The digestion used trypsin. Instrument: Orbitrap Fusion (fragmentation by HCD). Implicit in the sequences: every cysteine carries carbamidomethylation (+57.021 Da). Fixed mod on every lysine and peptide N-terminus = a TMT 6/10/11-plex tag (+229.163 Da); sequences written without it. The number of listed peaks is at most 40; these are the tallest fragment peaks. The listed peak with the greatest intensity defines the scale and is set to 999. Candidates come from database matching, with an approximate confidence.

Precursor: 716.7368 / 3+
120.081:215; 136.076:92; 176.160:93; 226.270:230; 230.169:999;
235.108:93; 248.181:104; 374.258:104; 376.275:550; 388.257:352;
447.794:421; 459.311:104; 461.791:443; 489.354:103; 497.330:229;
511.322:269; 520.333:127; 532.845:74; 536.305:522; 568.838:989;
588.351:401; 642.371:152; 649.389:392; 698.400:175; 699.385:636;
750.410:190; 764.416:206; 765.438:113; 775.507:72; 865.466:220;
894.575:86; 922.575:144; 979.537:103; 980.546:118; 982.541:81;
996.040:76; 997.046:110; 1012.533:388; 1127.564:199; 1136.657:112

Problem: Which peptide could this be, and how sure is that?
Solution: KTSFVN[Deamidated]FTDICK 99%

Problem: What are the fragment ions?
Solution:
  120.081 imm. F
  230.169 whole tag
  235.108 int(SF)
  376.275 y1
  388.257 b3(2+)
  461.791 b4(2+)
  511.322 b5(2+)
  536.305 y2
  568.838 b6(2+)
  642.371 b7(2+)
  649.389 y3
  750.410 b9(2+)
  764.416 y4
  775.507 b3
  865.466 y5
  894.575 a4
  922.575 b4
  1012.533 y6
  1127.564 y7

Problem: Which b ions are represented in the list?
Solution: b3, b4, b5, b6, b7 and b9.

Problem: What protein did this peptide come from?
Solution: Eukaryotic translation initiation factor 2 subunit 2 (EIF2S2, P20042), residues 216 to 227.